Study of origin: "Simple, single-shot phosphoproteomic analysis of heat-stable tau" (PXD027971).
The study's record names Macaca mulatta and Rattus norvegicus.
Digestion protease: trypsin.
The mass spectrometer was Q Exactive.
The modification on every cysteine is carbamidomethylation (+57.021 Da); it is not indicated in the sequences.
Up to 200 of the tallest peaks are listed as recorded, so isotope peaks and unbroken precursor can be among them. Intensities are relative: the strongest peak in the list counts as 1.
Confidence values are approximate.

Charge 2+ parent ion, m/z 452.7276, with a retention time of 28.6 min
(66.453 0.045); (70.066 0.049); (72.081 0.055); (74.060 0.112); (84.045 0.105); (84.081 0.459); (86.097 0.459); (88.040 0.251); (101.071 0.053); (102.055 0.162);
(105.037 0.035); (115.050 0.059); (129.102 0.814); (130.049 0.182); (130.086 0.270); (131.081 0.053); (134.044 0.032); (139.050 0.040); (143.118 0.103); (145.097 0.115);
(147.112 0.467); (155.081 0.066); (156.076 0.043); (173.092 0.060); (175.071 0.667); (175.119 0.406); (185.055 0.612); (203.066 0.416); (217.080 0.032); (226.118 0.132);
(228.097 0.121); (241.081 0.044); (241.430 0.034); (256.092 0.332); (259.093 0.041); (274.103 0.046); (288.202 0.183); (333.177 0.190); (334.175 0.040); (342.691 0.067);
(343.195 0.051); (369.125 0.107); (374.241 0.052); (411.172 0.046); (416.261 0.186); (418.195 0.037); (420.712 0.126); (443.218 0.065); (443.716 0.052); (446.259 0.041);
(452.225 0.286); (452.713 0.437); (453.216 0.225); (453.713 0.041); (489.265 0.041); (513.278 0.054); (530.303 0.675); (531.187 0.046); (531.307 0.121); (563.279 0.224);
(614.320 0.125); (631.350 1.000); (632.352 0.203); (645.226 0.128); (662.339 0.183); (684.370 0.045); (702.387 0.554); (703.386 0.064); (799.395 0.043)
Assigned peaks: y1 at 175.119 | y2 at 288.202 | y3 at 416.261 | y4 at 530.303 | y5 at 631.350 | y6 at 702.387 | b2 at 203.066 | b3 at 274.103 | y4-NH3 at 513.278 | y5-NH3 at 614.320 | y6-H2O 2+ at 342.691 | b2-H2O at 185.055 | b3-H2O at 256.092 | a1 at 88.040 | a2 at 175.071 | internal-AT-CO at 145.097 | internal-AT-H2O at 155.081 | internal-AT at 173.092 | immonium T at 74.060 | immonium Q-NH3 at 84.045 | immonium L/I at 86.097 | immonium Q at 101.071 | y6-H2O 2+ isotope at 343.195 | y4 isotope at 531.307 | y5 isotope at 632.352 | y6 isotope at 703.386
ID: DSATNQIR (0.99)
Modified residues: none
Precursor mass error: -0.4 ppm
Intensity explained: 55%
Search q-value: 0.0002
Measured neutral mass: 903.441 Da
Residues whose order the peaks leave open: D1-S2